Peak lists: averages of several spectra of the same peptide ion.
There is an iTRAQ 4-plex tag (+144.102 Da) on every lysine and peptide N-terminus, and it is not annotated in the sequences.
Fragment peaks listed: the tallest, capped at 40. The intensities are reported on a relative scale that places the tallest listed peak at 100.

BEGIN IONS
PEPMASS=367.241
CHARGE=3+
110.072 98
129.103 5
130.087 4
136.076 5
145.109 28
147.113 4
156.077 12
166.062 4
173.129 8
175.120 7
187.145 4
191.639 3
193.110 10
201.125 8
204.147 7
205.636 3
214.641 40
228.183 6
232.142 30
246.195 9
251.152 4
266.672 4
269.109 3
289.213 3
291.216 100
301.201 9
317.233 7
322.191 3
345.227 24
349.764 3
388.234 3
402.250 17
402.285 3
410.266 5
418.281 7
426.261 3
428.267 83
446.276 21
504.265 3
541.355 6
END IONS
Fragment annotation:
y1 +K	291.216
y2^2+ +H	214.641
y3 +L	541.355
b1 +S	232.142
b2 +L	345.227
b3 +T	446.276
y2-H2O	410.266
a1	204.147
a2	317.233
a3	418.281
int(LH)	251.152
H immonium	110.072
whole tag	145.109
Peptide matches:
- SLTILHK - 99%
Formula: C45[13C]6H90N12[15N]2O12
Monoisotopic mass: 1098.7005 Da
Explained intensity: 62%
Bonds covered: 6 of 6

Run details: The biological material was derived from Plasmodium falciparum. Fragmentation by HCD.